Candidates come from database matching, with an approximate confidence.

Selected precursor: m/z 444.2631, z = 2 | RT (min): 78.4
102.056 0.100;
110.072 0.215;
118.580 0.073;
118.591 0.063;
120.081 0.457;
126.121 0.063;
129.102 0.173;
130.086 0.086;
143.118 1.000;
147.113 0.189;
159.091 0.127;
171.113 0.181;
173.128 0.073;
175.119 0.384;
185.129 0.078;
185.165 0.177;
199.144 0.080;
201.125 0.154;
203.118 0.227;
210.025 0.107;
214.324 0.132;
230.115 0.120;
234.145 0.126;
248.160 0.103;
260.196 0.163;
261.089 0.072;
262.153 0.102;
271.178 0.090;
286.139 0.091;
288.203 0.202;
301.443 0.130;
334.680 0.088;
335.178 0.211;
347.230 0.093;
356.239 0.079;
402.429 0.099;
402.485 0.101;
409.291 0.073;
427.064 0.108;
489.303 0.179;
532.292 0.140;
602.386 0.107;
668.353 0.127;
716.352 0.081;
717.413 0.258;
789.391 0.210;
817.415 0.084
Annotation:
y1 147.113
y2 260.196
y4 489.303
y5 602.386
y6 717.413
b2 171.113
b3 286.139
y1-H2O 129.102
y1-NH3 130.086
a2 143.118
Sequences that fit:
#1 GIDLTQIK (99%)
Mass error: -0.8 ppm
Intensity explained: 33%
Cleavages seen: 5 of 7
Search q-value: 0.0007
Neutral mass: 886.512 Da

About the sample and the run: This one is from Sus scrofa domesticus. Protease used: trypsin. Spectra were acquired by HCD fragmentation; the instrument was Q Exactive HF.